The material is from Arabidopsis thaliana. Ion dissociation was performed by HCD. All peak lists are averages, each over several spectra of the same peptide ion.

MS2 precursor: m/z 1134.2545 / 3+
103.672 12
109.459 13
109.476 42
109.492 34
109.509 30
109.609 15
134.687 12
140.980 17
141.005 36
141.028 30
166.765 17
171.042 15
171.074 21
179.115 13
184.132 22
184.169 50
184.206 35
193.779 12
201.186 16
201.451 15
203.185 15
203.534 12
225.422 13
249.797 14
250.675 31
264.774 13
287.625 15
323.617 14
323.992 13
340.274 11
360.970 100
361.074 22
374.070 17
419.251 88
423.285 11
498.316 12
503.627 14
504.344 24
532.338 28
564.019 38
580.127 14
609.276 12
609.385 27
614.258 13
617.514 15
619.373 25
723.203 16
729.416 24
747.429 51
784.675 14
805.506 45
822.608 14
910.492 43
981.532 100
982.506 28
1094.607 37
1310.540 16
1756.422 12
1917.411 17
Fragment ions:
y3 +ASK[+304.2054]	609.39
y5 +PV	805.51
b1 +[+304.2054]-N	419.25
b2 +I	532.34
b3 +S	619.37
b4 +Q	747.43
b5 +Y	910.49
b6 +A	981.53
b7 +I	1094.61
b4-H2O	729.42
a2	504.34
Plausible peptides:
  [+304.2054]-NISQYAIMAIGMQVEDHQFDPVASK[+304.2054], probability 0.90
Elemental formula: C136[13C]14H238N38[15N]2O45S2
Monoisotopic mass: 3399.7417 Da
Protein match: Glutathione S-transferase F2 (GSTF2, P46422)
Residues: 93-117